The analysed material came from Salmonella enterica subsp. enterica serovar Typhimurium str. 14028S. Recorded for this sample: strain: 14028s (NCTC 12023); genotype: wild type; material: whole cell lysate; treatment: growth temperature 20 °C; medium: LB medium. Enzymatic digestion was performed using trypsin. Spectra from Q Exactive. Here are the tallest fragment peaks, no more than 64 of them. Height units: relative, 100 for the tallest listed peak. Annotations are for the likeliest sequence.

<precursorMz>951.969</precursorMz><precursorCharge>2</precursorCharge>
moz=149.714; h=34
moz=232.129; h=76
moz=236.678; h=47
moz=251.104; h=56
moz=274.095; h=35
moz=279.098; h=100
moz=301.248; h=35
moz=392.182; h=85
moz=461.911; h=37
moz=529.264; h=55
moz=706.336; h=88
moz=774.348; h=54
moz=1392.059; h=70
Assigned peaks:
279.10 b2
706.34 b12^2+
392.18 b3
232.13 y2
251.10 a2
Rank 1: DYIVKDGDIMNFLFNV
Est. probability: 0.90
Runners-up: n/a
PTMs: none
Chemical formula: C88H131N19O26S
Calculated monoisotopic mass: 1901.9233 Da
Intensity explained: 52%
Bond coverage: 4 of 15
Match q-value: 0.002
Neutral mass: 1901.923 Da